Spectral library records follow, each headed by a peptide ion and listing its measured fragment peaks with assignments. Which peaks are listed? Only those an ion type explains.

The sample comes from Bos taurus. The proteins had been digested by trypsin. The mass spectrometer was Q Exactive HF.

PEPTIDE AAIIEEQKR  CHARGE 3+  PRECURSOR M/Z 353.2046
86.097 [999] [L/I immonium]
115.087 [211] [a2+]
689.355 [208] [y5+]
401.724 [178] [y6++]
199.180 [135] [internal-II-CO]
157.133 [123] [internal-AI-CO]
175.119 [121] [y1+]
143.082 [113] [b2+]
84.081 [102] [K-NH3 immonium]
560.314 [83] [y4+]
185.129 [70] [internal-AI]
84.045 [69] [E-H2O immonium]
336.176 [66] [y5-H2O++]
458.268 [62] [y7++]
802.443 [61] [y6+]
345.182 [50] [y5++]
102.055 [46] [E immonium]
101.071 [35] [Q immonium]
227.176 [35] [internal-II]
431.271 [31] [y3+]
215.139 [25] [internal-IE-CO]
243.134 [24] [internal-IE]
Confidence: 99%

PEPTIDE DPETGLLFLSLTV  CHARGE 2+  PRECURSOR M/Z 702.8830
219.133 [999] [y2+]
120.081 [857] [F immonium]
873.436 [546] [b8+]
726.369 [540] [b7+]
201.124 [437] [y2-H2O+]
613.282 [349] [b6+]
197.128 [227] [internal-LT-H2O]
213.086 [211] [b2+]
102.055 [205] [E immonium]
342.127 [203] [b3+]
986.508 [175] [b9+]
215.139 [167] [internal-LT]
185.091 [159] [a2+]
284.195 [142] [internal-GLL]
118.086 [129] [y1+]
1055.533 [124] [b10-H2O+]
187.144 [112] [internal-LT-CO]
227.100 [110] [internal-PE]
261.159 [105] [internal-LF]
482.192 [98] [b5-H2O+]
159.077 [94] [internal-TG]
Confidence: 99%

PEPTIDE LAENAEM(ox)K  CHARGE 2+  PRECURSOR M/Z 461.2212
86.097 [999] [L/I immonium]
157.134 [560] [a2+]
185.128 [357] [b2+]
129.102 [183] [y1-H2O+]
737.310 [107] [y6+]
294.147 [104] [y2+]
494.228 [91] [y4+]
84.081 [90] [K-NH3 immonium]
147.113 [80] [y1+]
808.350 [79] [y7+]
744.351 [76] [y7-CH4SO+]
102.055 [64] [E immonium]
608.268 [49] [y5+]
201.087 [38] [internal-AE]
130.087 [37] [y1-NH3+]
87.056 [35] [N immonium]
314.171 [32] [b3+]
84.045 [30] [E-H2O immonium]
Confidence: 99%